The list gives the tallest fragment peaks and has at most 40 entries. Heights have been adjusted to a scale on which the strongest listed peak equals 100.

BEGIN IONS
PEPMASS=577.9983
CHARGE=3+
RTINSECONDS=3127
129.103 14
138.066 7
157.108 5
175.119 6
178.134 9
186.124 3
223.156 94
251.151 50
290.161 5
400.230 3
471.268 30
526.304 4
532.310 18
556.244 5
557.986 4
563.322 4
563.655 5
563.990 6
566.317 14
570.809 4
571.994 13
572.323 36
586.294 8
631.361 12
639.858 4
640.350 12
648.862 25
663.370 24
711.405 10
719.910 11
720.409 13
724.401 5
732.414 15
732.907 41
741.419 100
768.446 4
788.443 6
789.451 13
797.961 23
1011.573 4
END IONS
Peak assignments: 175.119 (y1 +R), 400.230 (y4 +PAG), 471.268 (y5 +A), 586.294 (y6 +D), 1011.573 (y9 +IRR), 648.862 (y12(2+) +PST), 741.419 (y14(2+) +GK), 797.961 (y15(2+) +I), 532.310 (y15(3+)), 251.151 (b2 +HI), 631.361 (b11(2+)), 157.108 (y1-18), 639.858 (y12-18(2+)), 640.350 (y12-17(2+)), 732.414 (y14-18(2+)), 732.907 (y14-17(2+)), 789.451 (y15-17(2+)), 290.161 (b3-18), 223.156 (a2), 571.994 (precursor-18(3+)), 572.323 (precursor-17(3+)), 186.124 (GK internal)
Proposed peptide: HIGKPSTIRRDAPAGR (confidence 99%)
Modifications: none; Error: +4.5 ppm; Matched intensity: 78%; Protein: Large ribosomal subunit protein uL2 (RPL8, P62917); Organism: Homo sapiens; Observed mass: 1730.973 Da; Residues the ladder does not order: G3-K4, P5-T7, I8-R10, P13-G15

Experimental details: Sample origin: Homo sapiens. Conditions of this sample: material: glioblastoma cell line cells. Fragmentation: HCD.